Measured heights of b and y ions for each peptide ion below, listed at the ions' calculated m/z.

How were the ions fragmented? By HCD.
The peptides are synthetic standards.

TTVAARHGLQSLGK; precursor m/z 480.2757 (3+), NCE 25
[618.862,999] y12^2
[569.328,500] y11^2
[203.103,160] b2
[669.386,160] y13^2
[533.809,110] y10^2
[147.113,30] y1
[204.134,30] y2
[646.857,20] b13^2
[702.414,20] y7

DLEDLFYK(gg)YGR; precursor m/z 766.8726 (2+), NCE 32
[947.473,999] y6
[800.405,869] y5
[229.118,579] b2
[473.188,470] b4
[1175.584,440] y8
[637.342,410] y4
[395.204,350] y3
[1060.557,290] y7
[358.161,260] b3
[1304.627,240] y9
[232.140,180] y2
[586.272,120] b5
[175.119,60] y1
[474.240,40] y6^2
[733.340,40] b6
[400.706,20] y5^2
[530.782,20] y7^2
[652.817,20] y9^2
[588.296,10] y8^2
[896.404,10] b7

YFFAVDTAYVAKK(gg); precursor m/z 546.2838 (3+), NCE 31
[460.288,999] y3
[722.420,989] y5
[559.356,829] y4
[311.139,599] b2
[389.251,410] y2
[1009.531,350] y8
[261.156,310] y1
[793.457,310] y6
[458.207,230] b3
[894.504,210] y7
[529.245,190] b4
[1108.600,150] y9
[628.313,120] b5
[743.340,100] b6
[361.713,90] y5^2
[844.388,90] b7
[915.425,80] b8
[663.856,60] y11^2
[1179.637,50] y10
[280.182,40] y4^2
[505.269,40] y8^2
[554.803,40] y9^2